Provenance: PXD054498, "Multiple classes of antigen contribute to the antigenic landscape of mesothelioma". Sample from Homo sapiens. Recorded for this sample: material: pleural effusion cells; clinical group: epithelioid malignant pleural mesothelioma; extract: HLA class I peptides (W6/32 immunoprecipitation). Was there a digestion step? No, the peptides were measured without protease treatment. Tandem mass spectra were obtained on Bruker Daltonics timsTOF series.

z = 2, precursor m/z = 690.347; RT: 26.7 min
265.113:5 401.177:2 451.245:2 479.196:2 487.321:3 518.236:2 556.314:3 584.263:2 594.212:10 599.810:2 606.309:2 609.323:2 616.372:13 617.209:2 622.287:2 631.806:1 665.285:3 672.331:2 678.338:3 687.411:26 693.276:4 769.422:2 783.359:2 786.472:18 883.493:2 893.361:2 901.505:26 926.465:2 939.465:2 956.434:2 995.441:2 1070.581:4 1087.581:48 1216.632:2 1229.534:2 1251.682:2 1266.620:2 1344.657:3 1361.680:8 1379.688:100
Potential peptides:
- YEWDVAEARKI (99%)
PTMs: none | Monoisotopic mass: 1378.6881 Da | Share of listed intensity explained: 85% | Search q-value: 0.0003 | Measured neutral mass: 1378.679 Da
Peak labels:
265.113 5 a(2)
401.177 2 internal WDV
451.245 2 y(8)++
479.196 2 b(3)
487.321 3 y(4)
518.236 2 none
556.314 3 none
584.263 2 none
594.212 10 b(4)
599.810 2 y(10)-H2O++
606.309 2 none
609.323 2 none
616.372 13 y(5)
617.209 2 none
622.287 2 none
631.806 1 none
665.285 3 a(5)
672.331 2 none
678.338 3 none
687.411 26 y(6)
693.276 4 b(5)
769.422 2 none
783.359 2 none
786.472 18 y(7)
883.493 2 y(8)-H2O
893.361 2 b(7)
901.505 26 y(8)
926.465 2 none
939.465 2 none
956.434 2 none
995.441 2 none
1070.581 4 y(9)-NH3
1087.581 48 y(9)
1216.632 2 y(10)
1229.534 2 none
1251.682 2 none
1266.620 2 none
1344.657 3 none
1361.680 8 none
1379.688 100 prec